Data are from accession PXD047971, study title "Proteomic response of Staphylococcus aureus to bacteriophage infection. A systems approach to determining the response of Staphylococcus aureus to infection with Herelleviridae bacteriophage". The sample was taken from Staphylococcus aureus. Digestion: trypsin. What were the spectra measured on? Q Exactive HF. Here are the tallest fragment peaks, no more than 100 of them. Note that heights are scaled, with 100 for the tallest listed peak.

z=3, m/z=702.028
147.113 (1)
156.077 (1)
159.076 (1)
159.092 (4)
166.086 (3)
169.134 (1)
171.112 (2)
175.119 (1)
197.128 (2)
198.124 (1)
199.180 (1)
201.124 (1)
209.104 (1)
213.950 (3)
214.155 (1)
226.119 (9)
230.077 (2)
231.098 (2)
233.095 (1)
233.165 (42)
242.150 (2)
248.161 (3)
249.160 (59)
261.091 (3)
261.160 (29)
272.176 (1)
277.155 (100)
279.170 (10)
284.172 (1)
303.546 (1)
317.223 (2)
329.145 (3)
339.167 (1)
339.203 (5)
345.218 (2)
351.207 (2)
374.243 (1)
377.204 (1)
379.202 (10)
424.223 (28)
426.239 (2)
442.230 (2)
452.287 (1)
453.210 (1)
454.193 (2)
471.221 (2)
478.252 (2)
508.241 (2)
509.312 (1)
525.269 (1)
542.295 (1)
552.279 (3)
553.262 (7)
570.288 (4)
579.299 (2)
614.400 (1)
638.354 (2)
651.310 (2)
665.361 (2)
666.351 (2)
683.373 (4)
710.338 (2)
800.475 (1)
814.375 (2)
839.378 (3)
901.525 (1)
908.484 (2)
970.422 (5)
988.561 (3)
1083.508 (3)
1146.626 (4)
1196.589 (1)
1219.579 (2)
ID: QIDNVIPQLIMEMTTETK, probability 0.90
Modified residues: none
Molecular formula: C90H154N22O31S2
Calculated mass: 2103.0592 Da
Share of listed intensity explained: 13%
Bonds covered: 14 of 17
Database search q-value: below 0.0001
Observed mass: 2103.062 Da
Annotation: 147.113 [y1]; 214.155 [a2]; 242.150 [b2]; 248.161 [y2]; 339.167 [b3-H2O]; 377.204 [y3]; 453.210 [b4-H2O]; 454.193 [b4-NH3]; 471.221 [b4]; 478.252 [y4]; 542.295 [a5]; 552.279 [b5-H2O]; 553.262 [b5-NH3]; 570.288 [b5]; 579.299 [y5]; 665.361 [b6-H2O]; 666.351 [b6-NH3]; 683.373 [b6]; 710.338 [y6]; 839.378 [y7]; 908.484 [b8]; 970.422 [y8]; 1083.508 [y9]; 1196.589 [y10]